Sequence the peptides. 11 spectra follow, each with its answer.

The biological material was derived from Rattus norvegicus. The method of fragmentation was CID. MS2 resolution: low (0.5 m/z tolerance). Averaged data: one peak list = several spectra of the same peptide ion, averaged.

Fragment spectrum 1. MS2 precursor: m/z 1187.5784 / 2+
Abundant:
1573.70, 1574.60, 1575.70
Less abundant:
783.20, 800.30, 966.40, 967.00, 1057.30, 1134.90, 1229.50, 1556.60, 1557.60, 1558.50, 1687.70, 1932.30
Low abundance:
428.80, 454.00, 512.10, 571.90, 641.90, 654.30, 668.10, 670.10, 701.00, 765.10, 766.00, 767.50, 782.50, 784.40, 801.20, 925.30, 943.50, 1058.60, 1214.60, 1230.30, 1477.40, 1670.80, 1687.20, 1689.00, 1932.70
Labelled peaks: 654.30 -> y6, 1057.30 -> y9 +DQC[+57.0215], 1229.50 -> y11 +GD, 1574.60 -> y14 +PTF, 1687.70 -> y15 +I, 966.40 -> y17²⁺ +PF, 800.30 -> b7, 925.30 -> y8-NH3, 1556.60 -> y14-H2O, 1670.80 -> y15-NH3, 670.10 -> b6-NH3, 783.20 -> b7-NH3, 512.10 -> a5, 801.20 -> b7 isotope, 1230.30 -> y11 isotope, 1575.70 -> y14 isotope
Likeliest peptide: VTQNPFIPTFGDDQC[+57.0215]LLHGSK
P(correct): 90%
Also possible: none close
Bond coverage: 6 of 20
Residues the ladder does not order: V1-N4, P5-F6, P8-F10, G11-D12, D13-C15, L16-K21

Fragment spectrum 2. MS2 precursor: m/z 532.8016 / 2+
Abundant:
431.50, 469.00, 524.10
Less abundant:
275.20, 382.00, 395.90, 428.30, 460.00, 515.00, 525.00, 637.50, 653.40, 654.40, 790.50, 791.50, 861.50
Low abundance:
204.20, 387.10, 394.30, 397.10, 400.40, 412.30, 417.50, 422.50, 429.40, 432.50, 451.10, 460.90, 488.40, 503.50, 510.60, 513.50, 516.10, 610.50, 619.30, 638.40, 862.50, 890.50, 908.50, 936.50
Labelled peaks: 204.20 -> y2 +GK, 275.20 -> y3 +A, 412.30 -> y4 +H, 637.50 -> y6 +PQ, 908.50 -> y9 +ASL, 428.30 -> b4, 653.40 -> b6 +PQ, 790.50 -> b7 +H, 395.90 -> b7²⁺, 861.50 -> b8 +A, 431.50 -> b8²⁺, 460.00 -> b9²⁺ +G, 394.30 -> y4-H2O, 400.40 -> a4, 524.10 -> precursor-H2O²⁺, 429.40 -> b4 isotope, 638.40 -> y6 isotope, 654.40 -> b6 isotope, 791.50 -> b7 isotope, 862.50 -> b8 isotope
Likeliest peptide: RASLPQHAGK
P(correct): 99%
Also possible: none close
Bond coverage: 6 of 9
Residues the ladder does not order: A2-L4, P5-Q6

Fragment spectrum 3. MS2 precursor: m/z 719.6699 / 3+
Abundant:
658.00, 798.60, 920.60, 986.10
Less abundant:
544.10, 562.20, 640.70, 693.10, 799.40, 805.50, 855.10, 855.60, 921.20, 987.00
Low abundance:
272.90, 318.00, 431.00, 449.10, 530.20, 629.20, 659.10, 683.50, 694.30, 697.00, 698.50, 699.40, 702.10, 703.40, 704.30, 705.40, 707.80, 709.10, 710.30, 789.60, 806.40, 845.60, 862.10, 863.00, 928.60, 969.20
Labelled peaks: 798.60 -> y15²⁺, 855.10 -> y16²⁺ +L, 920.60 -> y17²⁺ +M, 986.10 -> y18²⁺ +M, 658.00 -> y18³⁺, 562.20 -> b5
Likeliest peptide: SVMMLPLGAVDDGEHSQNEK
P(correct): 90%
Also possible: none close
Bond coverage: 4 of 19
Residues the ladder does not order: S1-V2, P6-K20

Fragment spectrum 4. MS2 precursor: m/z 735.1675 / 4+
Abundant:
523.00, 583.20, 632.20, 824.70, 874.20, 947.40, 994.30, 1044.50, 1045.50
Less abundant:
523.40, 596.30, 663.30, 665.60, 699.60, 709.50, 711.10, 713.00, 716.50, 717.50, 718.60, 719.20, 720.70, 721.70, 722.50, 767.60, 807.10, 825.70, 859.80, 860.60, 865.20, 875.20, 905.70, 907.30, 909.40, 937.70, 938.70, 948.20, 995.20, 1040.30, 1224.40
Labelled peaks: 947.40 -> y9, 1044.50 -> y10 +P, 523.00 -> y10²⁺, 596.30 -> y11²⁺ +F, 909.40 -> y26³⁺, 711.10 -> b14²⁺, 767.60 -> b15²⁺ +I, 824.70 -> b16²⁺ +N, 874.20 -> b17²⁺ +V, 1045.50 -> y10 isotope
Likeliest peptide: VLQILQDASAGKPVINVFPGGLDLMTLK
P(correct): 90%
Also possible: none close
Bond coverage: 7 of 27
Residues the ladder does not order: V1-L2, Q3-V14, G20-K28

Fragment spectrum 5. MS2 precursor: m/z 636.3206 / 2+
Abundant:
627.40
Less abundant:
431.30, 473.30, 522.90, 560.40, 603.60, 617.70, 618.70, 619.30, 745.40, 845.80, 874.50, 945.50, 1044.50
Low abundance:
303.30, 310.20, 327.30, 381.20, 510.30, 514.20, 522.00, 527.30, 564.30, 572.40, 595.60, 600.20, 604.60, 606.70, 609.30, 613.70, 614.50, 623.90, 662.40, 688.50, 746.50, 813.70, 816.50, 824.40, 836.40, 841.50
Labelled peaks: 303.30 -> y2 +QR, 431.30 -> y4 +GA, 560.40 -> y5 +E, 688.50 -> y6 +Q, 745.40 -> y7 +G, 874.50 -> y8 +E, 945.50 -> y9 +A, 473.30 -> y9²⁺, 1044.50 -> y10 +V, 522.90 -> y10²⁺, 572.40 -> y11²⁺ +V, 327.30 -> b3 +QVV, 527.30 -> b5 +AE, 841.50 -> b8 +GQE, 310.20 -> b3-NH3, 381.20 -> b4-NH3, 510.30 -> b5-NH3, 824.40 -> b8-NH3, 627.40 -> precursor-H2O²⁺, 746.50 -> y7 isotope
Likeliest peptide: QVVAEGQEGAQR
P(correct): 99%
Also possible: none close
Bond coverage: 9 of 11
Residues the ladder does not order: G9-A10, Q11-R12

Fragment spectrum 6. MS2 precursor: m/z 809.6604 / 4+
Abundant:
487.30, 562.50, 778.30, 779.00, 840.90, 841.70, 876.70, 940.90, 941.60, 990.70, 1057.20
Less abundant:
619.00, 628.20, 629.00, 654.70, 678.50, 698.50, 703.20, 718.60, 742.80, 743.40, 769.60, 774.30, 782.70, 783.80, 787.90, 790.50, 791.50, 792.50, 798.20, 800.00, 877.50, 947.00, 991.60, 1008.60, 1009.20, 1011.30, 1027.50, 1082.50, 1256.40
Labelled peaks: 487.30 -> y4, 703.20 -> y6 +TD, 840.90 -> y16²⁺, 876.70 -> y17²⁺ +A, 940.90 -> y18²⁺ +E, 990.70 -> y19²⁺ +V, 698.50 -> y20³⁺ +I, 1082.50 -> y21²⁺ +A, 629.00 -> b12²⁺, 678.50 -> b13²⁺ +V, 742.80 -> b14²⁺ +E, 778.30 -> b15²⁺ +A, 769.60 -> b15-H2O²⁺, 1008.60 -> b20²⁺ or y29³⁺
Likeliest peptide: VLSVC[+57.0215]SSNKPAIVEAGGM[+15.9949]QALGPHLTDPSQR
P(correct): 90%
Also possible: none close
Bond coverage: 8 of 30
Residues the ladder does not order: V1-P10, G16-L25, T26-D27, P28-R31

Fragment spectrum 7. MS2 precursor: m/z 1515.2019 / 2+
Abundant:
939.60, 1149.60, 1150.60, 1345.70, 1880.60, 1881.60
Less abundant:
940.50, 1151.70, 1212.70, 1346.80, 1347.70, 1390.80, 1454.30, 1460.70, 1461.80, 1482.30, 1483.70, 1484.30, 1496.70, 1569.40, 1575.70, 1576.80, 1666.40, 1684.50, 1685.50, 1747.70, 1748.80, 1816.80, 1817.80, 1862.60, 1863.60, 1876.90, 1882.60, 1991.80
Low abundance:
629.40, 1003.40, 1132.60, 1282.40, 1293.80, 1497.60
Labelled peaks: 629.40 -> y6, 939.60 -> y9 +PNV, 1149.60 -> y11 +PL, 1345.70 -> y13 +PV, 1460.70 -> y14 +D, 1575.70 -> y15 +D, 1747.70 -> y17 +GD, 1876.90 -> y18 +E, 1991.80 -> y19 +D, 1212.70 -> y23²⁺, 1282.40 -> b11, 1454.30 -> b13 +GD, 1569.40 -> b14 +D, 1684.50 -> b15 +D, 1880.60 -> b17 +PV, 1132.60 -> y11-NH3, 1666.40 -> b15-H2O, 1862.60 -> b17-H2O, 940.50 -> y9 isotope, 1150.60 -> y11 isotope, 1346.80 -> y13 isotope, 1461.80 -> y14 isotope, 1576.80 -> y15 isotope, 1685.50 -> b15 isotope, 1748.80 -> y17 isotope, 1863.60 -> b17-H2O isotope, 1881.60 -> b17 isotope
Likeliest peptide: TM[+15.9949]LEDLGM[+15.9949]DDEGDDDPVPLPNVNAAILK
P(correct): 90%
Also possible: none close
Bond coverage: 10 of 27
Residues the ladder does not order: T1-D5, L6-D9, G12-D13, P16-V17, P18-L19, P20-V22, N23-K28

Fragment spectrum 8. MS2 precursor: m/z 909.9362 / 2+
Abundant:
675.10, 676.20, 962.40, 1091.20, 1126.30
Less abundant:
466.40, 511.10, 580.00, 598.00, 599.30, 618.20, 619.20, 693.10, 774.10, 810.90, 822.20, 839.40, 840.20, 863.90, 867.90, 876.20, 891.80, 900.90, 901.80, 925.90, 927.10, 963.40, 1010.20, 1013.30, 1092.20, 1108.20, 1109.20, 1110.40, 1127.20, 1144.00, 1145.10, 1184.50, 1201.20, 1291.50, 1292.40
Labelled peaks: 618.20 -> y5, 675.10 -> y6 +G, 774.10 -> y7 +V, 962.40 -> y9 +ST, 1091.20 -> y10 +E, 1291.50 -> y12 +SL, 511.10 -> b5-NH3, 598.00 -> b6-NH3, 839.40 -> b8-H2O, 840.20 -> b8-NH3, 1126.30 -> b11-H2O, 1184.50 -> b12-NH3, 900.90 -> precursor-H2O²⁺, 619.20 -> y5 isotope, 676.20 -> y6 isotope, 963.40 -> y9 isotope, 1092.20 -> y10 isotope, 1127.20 -> b11-H2O isotope, 1292.40 -> y12 isotope
Likeliest peptide: QASQLSLESTVGPC[+57.0215]GER
P(correct): 90%
Also possible: none close
Bond coverage: 6 of 16
Residues the ladder does not order: Q1-L5, S6-L7, S9-T10, P13-R17

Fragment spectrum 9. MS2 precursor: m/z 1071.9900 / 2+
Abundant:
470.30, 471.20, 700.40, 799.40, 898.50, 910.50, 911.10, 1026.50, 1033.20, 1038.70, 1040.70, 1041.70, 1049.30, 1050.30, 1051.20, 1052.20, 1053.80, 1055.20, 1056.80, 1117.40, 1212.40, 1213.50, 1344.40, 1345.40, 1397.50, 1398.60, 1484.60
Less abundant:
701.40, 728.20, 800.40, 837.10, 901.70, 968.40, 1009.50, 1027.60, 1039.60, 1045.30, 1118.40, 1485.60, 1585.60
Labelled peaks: 470.30 -> y4, 700.40 -> y6 +TE, 799.40 -> y7 +V, 898.50 -> y8 +V, 1026.50 -> y9 +Q, 1212.40 -> y10 +W, 1397.50 -> y12 +GQ, 1484.60 -> y13 +S, 1585.60 -> y14 +T, 837.10 -> y15²⁺ +S, 910.50 -> y16²⁺ +F, 968.40 -> y17²⁺ +D, 1117.40 -> b10, 1344.40 -> b12 +QV, 1009.50 -> y9-NH3, 728.20 -> b7-H2O, 701.40 -> y6 isotope, 800.40 -> y7 isotope, 1027.60 -> y9 isotope, 1118.40 -> b10 isotope, 1213.50 -> y10 isotope, 1345.40 -> b12 isotope, 1398.60 -> y12 isotope, 1485.60 -> y13 isotope
Likeliest peptide: Q[-17.0265]PDFSTSGQWQVVTEHEGK
P(correct): 99%
Also possible: none close
Bond coverage: 12 of 18
Residues the ladder does not order: Q1-P2, G8-Q9, T14-E15, H16-K19

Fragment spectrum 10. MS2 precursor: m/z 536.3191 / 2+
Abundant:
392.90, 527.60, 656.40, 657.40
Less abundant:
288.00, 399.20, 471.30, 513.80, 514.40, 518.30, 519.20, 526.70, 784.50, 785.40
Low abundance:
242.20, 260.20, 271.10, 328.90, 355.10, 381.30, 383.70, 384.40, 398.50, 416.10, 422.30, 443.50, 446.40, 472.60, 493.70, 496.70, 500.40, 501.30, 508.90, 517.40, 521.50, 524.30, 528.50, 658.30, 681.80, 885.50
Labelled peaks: 446.40 -> y4, 656.40 -> y6 +PI, 784.50 -> y7 +K, 392.90 -> y7²⁺, 885.50 -> y8 +T, 288.00 -> b2 +WT, 416.10 -> b3 +K, 399.20 -> b3-NH3, 260.20 -> a2, 527.60 -> precursor-H2O²⁺, 657.40 -> y6 isotope, 785.40 -> y7 isotope
Likeliest peptide: WTKPITIGR
P(correct): 98%
Also possible: none close
Bond coverage: 4 of 8
Residues the ladder does not order: P4-I5, T6-R9

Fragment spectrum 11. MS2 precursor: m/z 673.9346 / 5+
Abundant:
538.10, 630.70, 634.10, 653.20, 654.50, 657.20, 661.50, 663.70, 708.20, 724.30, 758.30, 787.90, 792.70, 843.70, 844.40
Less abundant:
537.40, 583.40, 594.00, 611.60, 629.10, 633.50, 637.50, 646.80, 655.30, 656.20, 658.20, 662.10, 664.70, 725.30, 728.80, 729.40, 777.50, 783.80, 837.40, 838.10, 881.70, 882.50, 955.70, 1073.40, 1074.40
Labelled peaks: 538.10 -> y4, 653.20 -> y5 +D, 724.30 -> y6 +A, 837.40 -> y7 +L, 955.70 -> y16²⁺, 777.50 -> b14²⁺, 881.70 -> b23³⁺, 725.30 -> y6 isotope
Likeliest peptide: SIHTLFGDKLC[+57.0215]AIPKLRDNYGELADC[+57.0215]C[+57.0215]AK
P(correct): 90%
Also possible: none close
Bond coverage: 6 of 28
Residues the ladder does not order: S1-I13, K15-E22, C26-K29